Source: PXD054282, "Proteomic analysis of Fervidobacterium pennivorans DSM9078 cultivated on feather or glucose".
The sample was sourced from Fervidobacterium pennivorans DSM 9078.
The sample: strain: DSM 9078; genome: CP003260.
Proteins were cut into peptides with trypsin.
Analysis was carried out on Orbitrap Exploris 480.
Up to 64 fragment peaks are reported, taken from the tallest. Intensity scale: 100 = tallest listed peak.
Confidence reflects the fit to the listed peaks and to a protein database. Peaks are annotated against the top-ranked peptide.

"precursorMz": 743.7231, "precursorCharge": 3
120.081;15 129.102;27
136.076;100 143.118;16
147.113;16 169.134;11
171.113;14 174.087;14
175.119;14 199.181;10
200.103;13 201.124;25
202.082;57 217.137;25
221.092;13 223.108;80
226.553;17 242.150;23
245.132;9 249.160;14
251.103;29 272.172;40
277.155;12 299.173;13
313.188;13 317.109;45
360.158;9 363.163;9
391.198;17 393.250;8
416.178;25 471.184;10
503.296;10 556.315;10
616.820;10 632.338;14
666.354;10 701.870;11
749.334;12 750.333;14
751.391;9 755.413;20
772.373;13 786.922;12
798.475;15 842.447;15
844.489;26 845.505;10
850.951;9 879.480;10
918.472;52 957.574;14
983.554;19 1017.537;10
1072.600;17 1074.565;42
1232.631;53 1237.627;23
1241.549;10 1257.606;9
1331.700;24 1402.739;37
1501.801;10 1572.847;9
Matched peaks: 175.12 [y1] | 503.30 [y4] | 632.34 [y5] | 844.49 [y7] | 957.57 [y8] | 1072.60 [y9] | 1232.63 [y10] | 616.82 [y10^2] | 1331.70 [y11] | 666.35 [y11^2] | 1402.74 [y12] | 701.87 [y12^2] | 1501.80 [y13] | 1572.85 [y14] | 786.92 [y14^2] | 850.95 [y15^2] | 202.08 [b2] | 317.11 [b3] | 416.18 [b4] | 842.45 [y15-17^2] | 174.09 [a2] | 242.15 [internal-AVA] | 299.17 [internal-QAV] | 313.19 [internal-IQA]
Match: NSDVIQAVAVC[Carbamidomethyl]DIVIEKAER 99%
Molecular formula: C94H161N27O33S | Calculated mass: 2228.1471 Da | Error: +0.2 ppm | Matched intensity: 37% | Backbone bonds with an ion: 15 of 19 | From protein: Dehydrogenase (Ferpe_2053, H9UF06) | Neutral mass: 2228.147 Da
Another precursor seems to contribute: SYYGVYAQYFVK [z=2] - 147.11 [y1] | 251.10 [b2] | 393.25 [y3] | 556.32 [y4] | 755.41 [y6] | 918.47 [y7] | 1017.54 [y8] | 1074.57 [y9] | 1237.63 [y10]